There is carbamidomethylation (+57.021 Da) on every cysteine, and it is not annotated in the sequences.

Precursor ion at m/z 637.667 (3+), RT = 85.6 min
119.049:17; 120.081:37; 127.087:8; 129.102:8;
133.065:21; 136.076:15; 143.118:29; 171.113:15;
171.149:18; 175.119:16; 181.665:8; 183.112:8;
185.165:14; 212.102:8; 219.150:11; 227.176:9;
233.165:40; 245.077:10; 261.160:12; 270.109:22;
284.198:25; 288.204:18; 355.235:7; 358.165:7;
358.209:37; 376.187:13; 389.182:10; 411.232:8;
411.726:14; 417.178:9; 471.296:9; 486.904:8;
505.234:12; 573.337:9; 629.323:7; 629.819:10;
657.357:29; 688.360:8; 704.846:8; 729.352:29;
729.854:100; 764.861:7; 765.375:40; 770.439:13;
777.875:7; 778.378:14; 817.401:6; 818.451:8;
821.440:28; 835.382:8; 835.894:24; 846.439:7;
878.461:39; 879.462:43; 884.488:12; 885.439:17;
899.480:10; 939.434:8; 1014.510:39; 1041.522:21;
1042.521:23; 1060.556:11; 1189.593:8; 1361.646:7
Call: GILVAPGDFYGPGGAQHVR [fairly confident]
Formula: C87H131N25O24 | Explained intensity: 33% | Taxon: Mycobacterium tuberculosis
Labelled peaks:
immonium F	120.081
immonium Y	136.076
a2+	143.118
b2+	171.113
y1+	175.119
internal GPG	212.102
internal PGD	270.109
b3+	284.198
internal PGDF	417.178
y14++	729.352
y15++	764.861
y8+	821.440
y9+	878.461
y9+ M+1	879.462
y10+	1041.522
y10+ M+1	1042.521
Probably mixed in: FLDELGELPNK, charge 2, m/z 637.83; its peaks: b2+ 261.160, y3+ 358.209, b3+ 376.187, y4+ 471.296, y6+ 657.357, y7+ 770.439, y8+ 899.480, b9+ 1014.510

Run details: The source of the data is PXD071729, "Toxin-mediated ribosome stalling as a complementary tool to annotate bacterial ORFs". The sample under study is from Mycobacterium tuberculosis H37Rv. Protein digestion was performed with trypsin. Data acquired on Orbitrap Eclipse.